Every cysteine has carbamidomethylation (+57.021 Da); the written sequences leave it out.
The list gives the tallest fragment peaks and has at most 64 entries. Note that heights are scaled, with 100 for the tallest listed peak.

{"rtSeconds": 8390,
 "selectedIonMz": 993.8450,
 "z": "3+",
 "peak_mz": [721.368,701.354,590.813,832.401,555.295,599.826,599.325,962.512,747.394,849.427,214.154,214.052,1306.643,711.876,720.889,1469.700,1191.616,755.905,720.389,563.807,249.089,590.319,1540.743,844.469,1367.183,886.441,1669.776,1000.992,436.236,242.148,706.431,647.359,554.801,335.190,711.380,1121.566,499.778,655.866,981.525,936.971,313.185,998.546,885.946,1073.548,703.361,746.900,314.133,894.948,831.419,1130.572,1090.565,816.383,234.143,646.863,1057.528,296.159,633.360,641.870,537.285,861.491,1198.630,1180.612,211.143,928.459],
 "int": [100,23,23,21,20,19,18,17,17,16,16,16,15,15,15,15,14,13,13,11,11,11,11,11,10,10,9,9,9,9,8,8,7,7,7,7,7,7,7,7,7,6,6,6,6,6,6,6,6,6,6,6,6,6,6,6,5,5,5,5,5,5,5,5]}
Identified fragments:
mz,ion
234.143,y2 +SK
335.190,y3 +T
436.236,y4 +T
537.285,y5 +T
721.368,y7 +PS
849.427,y8 +Q
962.512,y9 +L
1090.565,y10 +Q
1191.616,y11 +T
1306.643,y12 +D
1469.700,y13 +Y
1540.743,y14 +A
1669.776,y15 +E
242.148,b2 +QI
313.185,b3 +A
861.491,b8
998.546,b9 +H
499.778,b9²⁺
563.807,b10²⁺ +Q
599.325,b11²⁺ +A
655.866,b12²⁺ +I
720.389,b13²⁺ +E
755.905,b14²⁺ +A
894.948,b16²⁺ +YD
703.361,y7-H2O
831.419,y8-H2O
832.401,y8-NH3
1073.548,y10-NH3
296.159,b3-NH3
844.469,b8-NH3
981.525,b9-NH3
554.801,b10-H2O²⁺
555.295,b10-NH3²⁺
1180.612,b11-NH3
590.319,b11-H2O²⁺
590.813,b11-NH3²⁺
646.863,b12-H2O²⁺
647.359,b12-NH3²⁺
711.380,b13-H2O²⁺
711.876,b13-NH3²⁺
746.900,b14-H2O²⁺
747.394,b14-NH3²⁺
885.946,b16-H2O²⁺
886.441,b16-NH3²⁺
1000.992,b18-NH3²⁺
1057.528,b19-NH3²⁺
1121.566,b20-NH3²⁺
214.154,a2
599.826,b11²⁺ M+1
720.889,b13²⁺ M+1
Best match: QIAAHNILHQAIEAYDTQLQPSTTTSK
Estimated confidence: confident, 99%
Could also be: none found
Calculated mass: 2978.5098 Da; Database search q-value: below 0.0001; Source protein: Envoplakin-like (LOC115575925, A0A671U1Y1); Neutral mass: 2978.513 Da; Order not shown by the fragments: Q1-I2, A4-L8, P21-S22, S26-K27

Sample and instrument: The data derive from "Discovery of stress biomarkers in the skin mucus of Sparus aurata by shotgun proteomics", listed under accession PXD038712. This one is from Sparus aurata. Recorded for this sample: material: skin mucus; treatment: hypoxia. Enzyme used for proteolysis: trypsin. Acquisition was done on Q Exactive.